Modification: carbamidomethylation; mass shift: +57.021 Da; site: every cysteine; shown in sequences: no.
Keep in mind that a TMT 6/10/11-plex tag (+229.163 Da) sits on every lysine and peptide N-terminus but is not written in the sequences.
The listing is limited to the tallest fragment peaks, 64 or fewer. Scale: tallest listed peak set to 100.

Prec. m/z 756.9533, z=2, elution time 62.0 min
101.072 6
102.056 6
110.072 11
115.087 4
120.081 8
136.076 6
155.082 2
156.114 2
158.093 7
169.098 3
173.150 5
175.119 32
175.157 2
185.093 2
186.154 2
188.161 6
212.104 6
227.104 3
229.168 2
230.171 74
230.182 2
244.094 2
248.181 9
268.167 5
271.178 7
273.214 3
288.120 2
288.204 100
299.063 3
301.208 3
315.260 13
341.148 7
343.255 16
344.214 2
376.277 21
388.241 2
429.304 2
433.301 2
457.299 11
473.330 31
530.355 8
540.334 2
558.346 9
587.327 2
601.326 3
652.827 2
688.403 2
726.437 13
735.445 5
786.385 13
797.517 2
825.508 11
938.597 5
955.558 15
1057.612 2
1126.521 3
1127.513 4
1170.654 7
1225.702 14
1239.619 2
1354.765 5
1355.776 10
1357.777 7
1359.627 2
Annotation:
  175.119 y1
  288.204 y2
  688.403 y6
  955.558 y9
  1170.654 y11
  343.255 b1
  457.299 b2
  558.346 b3
  726.437 b5
  825.508 b6
  938.597 b7
  1225.702 b10
  158.093 y1-17
  271.178 y2-17
  540.334 b3-18
  315.260 a1
  429.304 a2
  530.355 a3
  169.098 int. PA
  268.167 int. PAV
  288.120 int. TAD
  230.171 cleaved tag
Best candidate: INTPAVITADLR 0.99
Chemical formula: C64[13C]4H118N17[15N]O20
Calculated mass: 1511.8874 Da
Mass error: +3.0 ppm
Intensity explained: 62%
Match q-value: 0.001
Taxon: Oreochromis niloticus
Residues whose order the peaks leave open: P4-A5, T8-D10

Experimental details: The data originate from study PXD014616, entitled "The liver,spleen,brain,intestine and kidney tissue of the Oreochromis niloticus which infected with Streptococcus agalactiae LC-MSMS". Sample organism: Oreochromis niloticus niloticus. Tissue lysis in urea/SDS, reduction, alkylation, trypsin digestion, TMT labelling, pooling, high-pH reversed-phase fractionation, then nanoLC C18 with Q Exactive MS/MS (m/z 350-1300). Sample conditions: fraction: 5. Digestion of the proteins employed trypsin. Spectra were acquired by HCD fragmentation; the instrument was Q Exactive.